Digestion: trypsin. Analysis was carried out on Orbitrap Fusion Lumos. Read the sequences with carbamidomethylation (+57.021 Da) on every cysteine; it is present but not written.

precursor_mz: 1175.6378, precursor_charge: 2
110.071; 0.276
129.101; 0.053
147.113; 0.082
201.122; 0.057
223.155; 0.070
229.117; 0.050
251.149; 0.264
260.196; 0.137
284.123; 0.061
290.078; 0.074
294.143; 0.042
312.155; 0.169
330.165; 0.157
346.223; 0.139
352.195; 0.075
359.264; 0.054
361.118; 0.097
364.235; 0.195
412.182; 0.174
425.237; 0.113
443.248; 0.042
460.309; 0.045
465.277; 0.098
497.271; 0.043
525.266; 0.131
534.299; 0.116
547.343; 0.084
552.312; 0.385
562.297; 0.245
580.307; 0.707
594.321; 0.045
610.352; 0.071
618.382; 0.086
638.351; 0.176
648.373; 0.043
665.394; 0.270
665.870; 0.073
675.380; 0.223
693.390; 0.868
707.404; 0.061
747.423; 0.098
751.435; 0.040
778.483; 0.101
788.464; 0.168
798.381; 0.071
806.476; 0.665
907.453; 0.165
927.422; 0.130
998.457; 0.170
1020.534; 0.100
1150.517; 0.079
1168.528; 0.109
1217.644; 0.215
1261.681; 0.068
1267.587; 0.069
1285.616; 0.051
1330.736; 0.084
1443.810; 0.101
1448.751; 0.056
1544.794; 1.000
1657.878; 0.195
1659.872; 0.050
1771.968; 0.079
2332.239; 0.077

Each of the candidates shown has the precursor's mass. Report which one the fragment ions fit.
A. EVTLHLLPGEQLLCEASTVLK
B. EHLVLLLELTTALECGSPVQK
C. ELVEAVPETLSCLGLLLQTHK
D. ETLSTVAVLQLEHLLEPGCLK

Choice A, EVTLHLLPGEQLLCEASTVLK.

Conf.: almost certain, 99%
Annotation: 1544.794 is y14, 693.390 is b6, 580.307 is b5, 806.476 is b7, 552.312 is a5, 110.071 is immonium H, 665.394 is a6, 251.149 is int. LH, 562.297 is b5-H2O, 675.380 is b6-H2O, 1217.644 is b11, 364.235 is int. LHL, 1657.878 is y15, 638.351 is int. PGEQLL, 412.182 is int. PGEQ, 312.155 is b3-H2O, 788.464 is b7-H2O, 907.453 is y8, 330.165 is b3, 260.196 is y2, 525.266 is int. PGEQL, 425.237 is b4-H2O, 778.483 is a7, 1443.810 is b13, 1020.534 is y9, 465.277 is int. TLHL, 747.423 is y7, 361.118 is int. CEA, 618.382 is y6, 547.343 is y5, 1330.736 is b12, 147.113 is y1, 352.195 is int. TLH, 290.078 is int. CE, 665.870 is b12^2, 223.155 is int. LH-CO, 1261.681 is y11, 284.123 is int. PGE, 201.122 is a2, 359.264 is y3, 129.101 is y1-H2O, 229.117 is b2, 460.309 is y4, 443.248 is b4